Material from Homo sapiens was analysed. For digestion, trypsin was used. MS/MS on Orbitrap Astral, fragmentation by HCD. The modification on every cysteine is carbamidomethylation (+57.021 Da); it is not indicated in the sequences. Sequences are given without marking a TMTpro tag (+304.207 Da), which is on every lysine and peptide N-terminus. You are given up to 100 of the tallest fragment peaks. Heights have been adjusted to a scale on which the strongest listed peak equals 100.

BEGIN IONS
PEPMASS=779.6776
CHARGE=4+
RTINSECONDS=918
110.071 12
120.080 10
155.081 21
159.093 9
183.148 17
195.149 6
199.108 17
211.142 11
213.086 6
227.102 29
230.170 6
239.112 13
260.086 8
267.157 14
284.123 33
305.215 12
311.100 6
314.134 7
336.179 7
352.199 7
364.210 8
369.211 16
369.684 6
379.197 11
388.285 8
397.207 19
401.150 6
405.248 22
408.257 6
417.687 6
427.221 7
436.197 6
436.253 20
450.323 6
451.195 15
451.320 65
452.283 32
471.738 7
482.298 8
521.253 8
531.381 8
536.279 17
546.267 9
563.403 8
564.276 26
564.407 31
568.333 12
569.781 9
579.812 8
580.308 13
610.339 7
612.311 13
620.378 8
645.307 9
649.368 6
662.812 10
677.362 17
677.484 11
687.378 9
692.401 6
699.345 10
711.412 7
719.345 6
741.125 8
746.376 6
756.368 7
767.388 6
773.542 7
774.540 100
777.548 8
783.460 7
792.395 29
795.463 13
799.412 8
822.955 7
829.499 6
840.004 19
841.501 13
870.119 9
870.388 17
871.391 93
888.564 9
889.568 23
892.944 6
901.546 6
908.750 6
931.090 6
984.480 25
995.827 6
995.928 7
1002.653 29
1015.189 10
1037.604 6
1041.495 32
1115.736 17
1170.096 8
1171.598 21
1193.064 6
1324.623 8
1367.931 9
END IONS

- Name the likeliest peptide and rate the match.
  FCSGDLGPEGILPDTHLLDPLLK
Est. probability: 99%

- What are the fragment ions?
  774.540 is y4 | 871.391 is b5 | 451.320 is y1 | 284.123 is int(GPE) | 1041.495 is b7 | 452.283 is b1 | 564.407 is y2 | 227.102 is int(PE) | 1002.653 is y6 | 564.276 is int(PDTHL) | 984.480 is b6 | 889.568 is y5 | 1171.598 is b19++ | 155.081 is int(GP) | 397.207 is int(LGPE) | 840.004 is y12++ | 183.148 is int(LP-CO) | 199.108 is int(PE-CO) | 677.362 is int(PDTHLL) | 1115.736 is y7 | 451.195 is int(PDTH) | 239.112 is int(TH) | 612.311 is b2 | 305.215 is tag ion | 110.071 is H immonium | 211.142 is int(LP) | 677.484 is y3 | 699.345 is b3 | 120.080 is F immonium | 1324.623 is b10 | 260.086 is int(SGD) | 352.199 is int(THL) | 314.134 is int(PDT) | 756.368 is b4 | 783.460 is y11++ | 711.412 is y17+++ | 427.221 is int(LPDT) | 213.086 is int(PD) | 692.401 is y16+++